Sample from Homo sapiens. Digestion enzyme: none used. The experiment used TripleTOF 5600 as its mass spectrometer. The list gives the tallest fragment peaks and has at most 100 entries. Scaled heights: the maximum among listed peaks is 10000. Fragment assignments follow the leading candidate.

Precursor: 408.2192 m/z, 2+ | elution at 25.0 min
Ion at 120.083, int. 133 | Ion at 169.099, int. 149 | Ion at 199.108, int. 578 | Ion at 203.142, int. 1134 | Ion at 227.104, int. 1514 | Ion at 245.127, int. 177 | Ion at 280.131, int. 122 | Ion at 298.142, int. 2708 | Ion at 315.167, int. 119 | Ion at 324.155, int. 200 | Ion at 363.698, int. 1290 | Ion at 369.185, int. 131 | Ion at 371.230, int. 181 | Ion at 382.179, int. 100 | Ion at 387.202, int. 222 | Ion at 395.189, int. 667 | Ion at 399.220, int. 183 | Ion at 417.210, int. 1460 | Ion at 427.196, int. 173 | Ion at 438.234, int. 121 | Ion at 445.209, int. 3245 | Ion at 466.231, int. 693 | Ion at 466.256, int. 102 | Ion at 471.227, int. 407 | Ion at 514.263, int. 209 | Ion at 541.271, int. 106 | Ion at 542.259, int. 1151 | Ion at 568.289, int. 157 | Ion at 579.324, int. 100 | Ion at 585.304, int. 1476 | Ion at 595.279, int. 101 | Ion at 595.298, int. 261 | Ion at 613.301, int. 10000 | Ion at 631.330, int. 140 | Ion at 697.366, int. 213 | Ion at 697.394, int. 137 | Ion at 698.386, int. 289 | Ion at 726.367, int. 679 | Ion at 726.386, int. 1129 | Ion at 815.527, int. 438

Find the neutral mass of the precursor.
With 1.00728 as the proton mass, (m/z − 1.00728) × 2 = 814.424 Da.

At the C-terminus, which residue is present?
It is alanine (A).

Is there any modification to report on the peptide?
None to report.

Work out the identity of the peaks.
613.301  b6
445.209  b4
298.142  b3
227.104  b2
585.304  a6
542.259  b5
203.142  y2
726.386  b7
199.108  a2
698.386  a7
595.298  b6-H2O
387.202  int(AFPA)
399.220  parent-H2O 2+
371.230  y4
427.196  b4-H2O
169.099  int(PA)
120.083  F immonium
280.131  b3-H2O

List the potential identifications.
PEAFPALA
Confidence in the match: 99%

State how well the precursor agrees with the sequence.
From the calculated m/z, 408.2185, an error of +1.6 ppm follows.

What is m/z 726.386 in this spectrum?
The m/z 726.386 peak is b7, meaning the first 7 residues (PEAFPAL), charge 1+.

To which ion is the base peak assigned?
The peak at m/z 613.301 is b6: the first 6 residues (PEAFPA), charge 1+.